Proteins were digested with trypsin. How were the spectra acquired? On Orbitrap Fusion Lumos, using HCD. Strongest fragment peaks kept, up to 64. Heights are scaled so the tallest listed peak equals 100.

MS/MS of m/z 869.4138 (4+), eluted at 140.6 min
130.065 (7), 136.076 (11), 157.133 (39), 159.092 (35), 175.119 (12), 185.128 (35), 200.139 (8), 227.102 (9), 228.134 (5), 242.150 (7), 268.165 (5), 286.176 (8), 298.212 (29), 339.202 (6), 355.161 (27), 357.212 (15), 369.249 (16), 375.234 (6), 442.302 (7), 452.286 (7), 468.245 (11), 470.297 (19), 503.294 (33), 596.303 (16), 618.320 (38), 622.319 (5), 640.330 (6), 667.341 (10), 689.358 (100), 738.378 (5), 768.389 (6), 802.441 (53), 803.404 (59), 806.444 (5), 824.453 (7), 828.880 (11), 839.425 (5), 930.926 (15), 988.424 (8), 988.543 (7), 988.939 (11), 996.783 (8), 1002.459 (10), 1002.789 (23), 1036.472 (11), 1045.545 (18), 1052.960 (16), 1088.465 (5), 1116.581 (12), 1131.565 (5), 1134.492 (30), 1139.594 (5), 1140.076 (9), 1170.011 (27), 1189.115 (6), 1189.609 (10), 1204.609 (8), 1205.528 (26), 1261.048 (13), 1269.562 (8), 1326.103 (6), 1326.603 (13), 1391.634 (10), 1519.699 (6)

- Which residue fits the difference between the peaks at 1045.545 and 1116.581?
  The peaks are 71.036 apart, matching alanine (A) with residue mass 71.037.

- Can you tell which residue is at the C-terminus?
  The residue is arginine (R).

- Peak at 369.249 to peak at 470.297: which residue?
  Gap: 101.048 | Match: threonine (T) | Residue mass: 101.048

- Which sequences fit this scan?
  AIIATPEQLQAAYEDGFHQC(cam)DAGWLADQTVR 0.99

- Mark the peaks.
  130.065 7 none
136.076 11 immonium Y
157.133 39 a2
159.092 35 immonium W
175.119 12 y1
185.128 35 b2
200.139 8 none
227.102 9 internal PE
228.134 5 none
242.150 7 internal QL
268.165 5 internal IAT-H2O
286.176 8 internal IAT
298.212 29 b3
339.202 6 none
355.161 27 internal PEQ
357.212 15 none
369.249 16 b4
375.234 6 y3
442.302 7 a5
452.286 7 b5-H2O
468.245 11 internal PEQL
470.297 19 b5
503.294 33 y4
596.303 16 internal PEQLQ
618.320 38 y5
622.319 5 none
640.330 6 none
667.341 10 internal PEQLQA
689.358 100 y6
738.378 5 none
768.389 6 none
802.441 53 y7
803.404 59 none
806.444 5 b8-H2O
824.453 7 b8
828.880 11 y14(2+)
839.425 5 none
930.926 15 y16(2+)
988.424 8 none
988.543 7 none
988.939 11 none
996.783 8 none
1002.459 10 y26(3+)
1002.789 23 y26(3+) M+1
1036.472 11 none
1045.545 18 y9
1052.960 16 y18(2+)
1088.465 5 none
1116.581 12 y10
1131.565 5 none
1134.492 30 y19(2+)
1139.594 5 none
1140.076 9 none
1170.011 27 y20(2+)
1189.115 6 none
1189.609 10 none
1204.609 8 none
1205.528 26 y21(2+)
1261.048 13 y22-NH3(2+)
1269.562 8 y22(2+)
1326.103 6 y23(2+)
1326.603 13 y23(2+) M+1
1391.634 10 y12
1519.699 6 y13

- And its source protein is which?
  Aggrecan core protein (ACAN, P16112), residues 180 to 210.

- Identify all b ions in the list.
  b2, b3, b4, b5 and b8.

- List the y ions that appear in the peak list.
  y1, y3, y4, y5, y6, y7, y9, y10, y12, y13, y14, y16, y18, y19, y20, y21, y22, y23 and y26.